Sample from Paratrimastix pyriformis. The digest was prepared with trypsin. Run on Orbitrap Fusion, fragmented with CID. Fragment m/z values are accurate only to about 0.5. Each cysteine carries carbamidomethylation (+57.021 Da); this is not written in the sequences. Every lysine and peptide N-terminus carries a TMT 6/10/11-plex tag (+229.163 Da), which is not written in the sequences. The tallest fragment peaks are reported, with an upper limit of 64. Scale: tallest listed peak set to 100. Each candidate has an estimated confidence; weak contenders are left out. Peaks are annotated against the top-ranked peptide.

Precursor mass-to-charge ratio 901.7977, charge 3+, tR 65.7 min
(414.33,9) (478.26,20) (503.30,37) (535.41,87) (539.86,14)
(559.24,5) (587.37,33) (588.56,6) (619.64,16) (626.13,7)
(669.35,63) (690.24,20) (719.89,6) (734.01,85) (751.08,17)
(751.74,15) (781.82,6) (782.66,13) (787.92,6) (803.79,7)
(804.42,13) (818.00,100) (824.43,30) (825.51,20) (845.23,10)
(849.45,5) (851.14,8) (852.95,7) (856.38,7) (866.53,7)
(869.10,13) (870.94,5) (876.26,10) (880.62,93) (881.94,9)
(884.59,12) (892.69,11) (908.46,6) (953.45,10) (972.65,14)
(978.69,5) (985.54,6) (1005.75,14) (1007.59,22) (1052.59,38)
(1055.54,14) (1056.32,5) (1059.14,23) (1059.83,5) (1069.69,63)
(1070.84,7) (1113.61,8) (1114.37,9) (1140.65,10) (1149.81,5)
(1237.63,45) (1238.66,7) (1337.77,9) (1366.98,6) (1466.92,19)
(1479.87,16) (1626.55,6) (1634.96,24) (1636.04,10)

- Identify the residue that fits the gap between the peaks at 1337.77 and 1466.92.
  Subtraction gives 129.15, which matches the residue mass of glutamate (E) (129.04).

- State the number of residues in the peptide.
  22 amino acid residues.

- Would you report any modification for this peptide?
  Yes. Modification list: oxidation on M21.

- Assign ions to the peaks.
  478.26 → y4
535.41 → y10^2
539.86 → b6^2
587.37 → b1
588.56 → b1+i
619.64 → y12^2
669.35 → b9^2
690.24 → y6
734.01 → b10^2
781.82 → b3
782.66 → b11^2
804.42 → y7
818.00 → b12^2
866.53 → b13^2
869.10 → y17-H2O^2
972.65 → y9
1007.59 → b16^2
1052.59 → y10-NH3
1059.14 → y21^2
1069.69 → y10
1070.84 → y10+i
1113.61 → b18^2
1140.65 → y11
1237.63 → y12
1238.66 → y12+i
1337.77 → b9
1466.92 → b10
1634.96 → b12
1636.04 → b12+i

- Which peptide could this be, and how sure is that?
  KPPPAEGSDEPAPPANPDGVM(+15.99)R - near certain